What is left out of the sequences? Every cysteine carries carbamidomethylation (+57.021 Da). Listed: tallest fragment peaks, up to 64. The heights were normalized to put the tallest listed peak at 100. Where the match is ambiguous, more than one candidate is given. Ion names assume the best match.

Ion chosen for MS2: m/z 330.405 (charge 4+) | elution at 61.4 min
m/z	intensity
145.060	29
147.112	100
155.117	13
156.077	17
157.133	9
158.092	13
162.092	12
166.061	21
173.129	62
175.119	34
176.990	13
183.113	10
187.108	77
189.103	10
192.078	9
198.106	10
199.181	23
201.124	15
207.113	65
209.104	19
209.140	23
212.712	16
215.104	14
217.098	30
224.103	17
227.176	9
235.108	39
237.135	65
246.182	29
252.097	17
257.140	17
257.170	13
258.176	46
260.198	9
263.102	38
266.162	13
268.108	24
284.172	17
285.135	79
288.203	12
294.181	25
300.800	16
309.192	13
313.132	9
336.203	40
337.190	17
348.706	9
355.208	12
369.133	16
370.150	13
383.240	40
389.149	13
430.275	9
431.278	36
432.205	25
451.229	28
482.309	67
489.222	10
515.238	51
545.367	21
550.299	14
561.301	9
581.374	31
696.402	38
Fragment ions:
147.112	y1
257.140	a2
266.162	y2-H2O
284.172	y2
285.135	b2
355.208	y3
432.205	b3
489.222	b4
515.238	y4
Top hit: FHFGDSLCAHK
Est. probability: 99%
Modified residues: only the fixed ones | Chemical formula: C59H83N17O16S | Calculated mass: 1317.5924 Da | Intensity explained: 20% | Backbone bonds with an ion: 7 of 10 | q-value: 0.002 | Species: Rattus norvegicus | Observed mass: 1317.591 Da

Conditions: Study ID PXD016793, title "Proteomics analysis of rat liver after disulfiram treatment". The sample material stems from Rattus norvegicus. Experimental condition: strain: Sprague-Dawley; material: liver; treatment: none (standard diet alone); dose: 0 mg/kg body weight; medium: standard diet; time: 12 weeks. The peptides come from proteins digested with trypsin. The peptide ions were fragmented by HCD; the mass spectrometer was Q Exactive.